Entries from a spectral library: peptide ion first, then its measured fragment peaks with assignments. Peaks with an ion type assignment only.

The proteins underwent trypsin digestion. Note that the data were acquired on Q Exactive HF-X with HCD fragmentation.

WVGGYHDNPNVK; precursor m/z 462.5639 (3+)
110.07,45 [Imm-H]
129.10,100 [y1-H2O]
130.09,52 [y1-NH3]
136.08,48 [Imm-Y]
147.11,91 [y1]
159.09,100 [Imm-W]
212.11,21 [internal NP]
228.17,8 [y2-H2O]
246.18,65 [y2]
258.16,76 [a2]
286.16,8 [b2]
412.21,47 [y7++]
456.89,23 [prec-NH3+++]
457.28,23 [y4]
493.74,8 [y8++]
522.25,14 [y9++]
530.20,11 [internal YHDN]
542.26,8 [y10-NH3++]
550.77,90 [y10++]
571.33,19 [y5]
600.30,53 [y11++]
686.36,35 [y6]
823.42,18 [y7]
Reliability: 99%